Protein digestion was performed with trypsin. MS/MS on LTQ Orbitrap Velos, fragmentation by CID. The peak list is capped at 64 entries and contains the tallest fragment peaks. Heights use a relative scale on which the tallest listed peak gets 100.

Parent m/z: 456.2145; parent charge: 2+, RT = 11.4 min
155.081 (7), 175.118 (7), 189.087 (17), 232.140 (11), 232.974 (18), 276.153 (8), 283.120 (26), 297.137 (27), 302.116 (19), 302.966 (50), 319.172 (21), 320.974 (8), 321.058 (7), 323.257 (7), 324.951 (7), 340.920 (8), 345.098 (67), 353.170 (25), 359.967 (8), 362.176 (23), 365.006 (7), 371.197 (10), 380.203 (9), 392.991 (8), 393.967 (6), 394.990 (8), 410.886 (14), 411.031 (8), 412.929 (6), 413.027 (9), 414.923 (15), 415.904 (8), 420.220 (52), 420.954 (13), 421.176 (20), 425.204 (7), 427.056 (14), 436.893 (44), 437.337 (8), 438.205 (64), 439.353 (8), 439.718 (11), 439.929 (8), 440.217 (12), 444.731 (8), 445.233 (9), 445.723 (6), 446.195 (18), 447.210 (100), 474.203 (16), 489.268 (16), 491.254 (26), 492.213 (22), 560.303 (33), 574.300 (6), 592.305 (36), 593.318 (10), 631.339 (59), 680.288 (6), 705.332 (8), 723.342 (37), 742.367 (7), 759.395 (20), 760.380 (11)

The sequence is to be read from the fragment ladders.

Neutral precursor mass: 910.414 Da, from m/z 456.2145 at charge 2+.

y ions: C-terminus first, starting mass water plus a proton (19.018):
y1 175.118: +156.100 = R
y2 232.140: +57.022 = G
y3 319.172: +87.032 = S
y4 420.220: +101.048 = T
y5 491.254: +71.034 = A
y6 592.305: +101.051 = T
y7 723.342: +131.037 = M
End of the y ladder to MH+: 188.08 = a mass that would fit G + M, or S + T

Reading the b ions from the N-terminus, with a proton (1.007) as the start:
b2 189.087: +188.080 = a mass that would fit G + M, or S + T
b4 421.176: +232.089 = a mass that would fit M + T
b5 492.213: +71.037 = A
b7 680.288: +188.075 = a mass that would fit G + M, or S + T
Subtracting water and the last b ion from MH+: 213.12 = a mass that would fit G + R, or N + V

So far the sequence reads (188.080 Da)MTATSGR, with masses in place of the unread parts.

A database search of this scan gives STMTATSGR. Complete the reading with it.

188.080: ST, 188.080 by calculation
Total: 910.418 Da calculated, 910.414 Da from the precursor.

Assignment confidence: 0.99
Fragment assignments:
y1: 175.118
b2: 189.087
y2: 232.140
b3-H2O: 302.116
y3: 319.172
y7-H2O^2+: 353.170
y7^2+: 362.176
y4: 420.220
b4: 421.176
p-H2O^2+: 447.210
b5-H2O: 474.203
y5: 491.254
b5: 492.213
y6-H2O: 574.300
y6: 592.305
b7: 680.288
y7-H2O: 705.332
y7: 723.342